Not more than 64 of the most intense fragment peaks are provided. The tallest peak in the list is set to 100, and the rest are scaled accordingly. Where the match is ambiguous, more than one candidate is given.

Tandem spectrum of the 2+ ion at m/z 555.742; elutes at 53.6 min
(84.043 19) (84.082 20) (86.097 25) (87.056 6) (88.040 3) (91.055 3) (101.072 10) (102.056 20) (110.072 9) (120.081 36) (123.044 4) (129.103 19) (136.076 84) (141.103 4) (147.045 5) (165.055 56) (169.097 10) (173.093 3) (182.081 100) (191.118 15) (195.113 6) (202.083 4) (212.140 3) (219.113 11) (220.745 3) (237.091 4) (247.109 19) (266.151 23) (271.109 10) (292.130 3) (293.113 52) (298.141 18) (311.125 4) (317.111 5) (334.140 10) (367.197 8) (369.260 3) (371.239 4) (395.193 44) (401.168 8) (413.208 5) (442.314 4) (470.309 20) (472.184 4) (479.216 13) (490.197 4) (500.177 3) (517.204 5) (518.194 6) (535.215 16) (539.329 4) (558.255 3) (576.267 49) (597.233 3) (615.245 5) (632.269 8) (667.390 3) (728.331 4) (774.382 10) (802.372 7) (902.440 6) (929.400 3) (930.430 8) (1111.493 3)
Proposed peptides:
* FADSNPPAEY [almost certain, 99%]
Monoisotopic mass: 1109.4666 Da
Matched intensity: 65%
Precursor neutral mass: 1109.469 Da
Stretches of unproven order: F1-A2, S4-N5, P7-A8
Labelled peaks:
(84.043 19)[imm E-H2O] (84.082 20)[?] (86.097 25)[?] (87.056 6)[imm N] (88.040 3)[imm D] (91.055 3)[?] (101.072 10)[?] (102.056 20)[imm E] (110.072 9)[?] (120.081 36)[imm F] (123.044 4)[?] (129.103 19)[?] (136.076 84)[imm Y] (141.103 4)[int. PA-CO] (147.045 5)[?] (165.055 56)[?] (169.097 10)[int. PA] (173.093 3)[?] (182.081 100)[y(1)] (191.118 15)[a(2)] (195.113 6)[int. PP] (202.083 4)[int. SN] (212.140 3)[?] (219.113 11)[b(2)] (220.745 3)[?] (237.091 4)[?] (247.109 19)[?] (266.151 23)[int. PPA] (271.109 10)[?] (292.130 3)[?] (293.113 52)[y(2)-H2O] (298.141 18)[int. PAE] (311.125 4)[y(2)] (317.111 5)[int. DSN] (334.140 10)[b(3)] (367.197 8)[?] (369.260 3)[?] (371.239 4)[?] (395.193 44)[int. PPAE] (401.168 8)[?] (413.208 5)[?] (442.314 4)[?] (470.309 20)[?] (472.184 4)[?] (479.216 13)[y(4)] (490.197 4)[?] (500.177 3)[?] (517.204 5)[b(5)-H2O] (518.194 6)[b(5)-NH3] (535.215 16)[b(5)] (539.329 4)[?] (558.255 3)[y(5)-H2O] (576.267 49)[y(5)] (597.233 3)[?] (615.245 5)[b(6)-NH3] (632.269 8)[b(6)] (667.390 3)[?] (728.331 4)[?] (774.382 10)[?] (802.372 7)[?] (902.440 6)[?] (929.400 3)[b(9)] (930.430 8)[?] (1111.493 3)[?]

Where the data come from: Taxonomy: Homo sapiens. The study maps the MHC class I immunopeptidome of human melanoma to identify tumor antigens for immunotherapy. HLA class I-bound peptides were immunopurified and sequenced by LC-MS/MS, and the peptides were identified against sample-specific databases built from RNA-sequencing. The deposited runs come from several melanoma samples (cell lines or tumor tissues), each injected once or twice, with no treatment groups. Experimental condition: extract: MHC class I immunoprecipitated peptides. Digestion: none; peptides measured without protease treatment. Source instrument: orbitrap.